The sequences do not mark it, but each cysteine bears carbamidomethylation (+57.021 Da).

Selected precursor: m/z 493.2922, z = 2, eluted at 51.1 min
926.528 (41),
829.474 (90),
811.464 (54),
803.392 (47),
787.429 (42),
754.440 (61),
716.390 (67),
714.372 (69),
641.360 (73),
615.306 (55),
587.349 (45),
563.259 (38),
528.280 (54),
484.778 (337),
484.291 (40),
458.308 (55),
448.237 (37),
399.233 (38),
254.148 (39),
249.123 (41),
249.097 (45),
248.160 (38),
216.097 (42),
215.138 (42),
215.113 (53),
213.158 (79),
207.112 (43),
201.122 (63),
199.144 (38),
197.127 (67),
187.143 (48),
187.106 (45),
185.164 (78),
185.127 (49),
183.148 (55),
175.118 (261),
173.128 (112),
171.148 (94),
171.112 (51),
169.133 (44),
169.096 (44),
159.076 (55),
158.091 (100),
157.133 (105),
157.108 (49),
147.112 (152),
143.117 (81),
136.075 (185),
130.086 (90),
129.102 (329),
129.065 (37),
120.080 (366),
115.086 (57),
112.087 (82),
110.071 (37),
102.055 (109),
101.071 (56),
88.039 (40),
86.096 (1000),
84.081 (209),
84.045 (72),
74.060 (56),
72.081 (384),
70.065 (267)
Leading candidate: RLEELLGR [90%]
Elemental formula: C42H76N14O13 | Error: -1.8 ppm | Measured neutral mass: 984.570 Da | Order not fixed by the main ion series: none
Assigned peaks:
imm. E-H2O	84.045
imm. L/I	86.096
imm. E	102.055
imm. R-NH3	112.087
y1-H2O	157.108
y1-NH3	158.091
y1	175.118
y2-NH3	215.113
b3	399.233
y4	458.308
p-H2O++	484.291
p-NH3++	484.778
b4	528.280
y5	587.349
b5	641.360
y6	716.390
b6	754.440
b7	811.464
y7	829.474

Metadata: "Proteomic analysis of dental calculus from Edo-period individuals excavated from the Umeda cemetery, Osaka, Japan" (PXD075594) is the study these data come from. Origin (species): Homo sapiens. Sample details: material: dental calculus (archaeological). Digestion was done with trypsin. Spectra were acquired by HCD fragmentation; the instrument was Q Exactive Plus.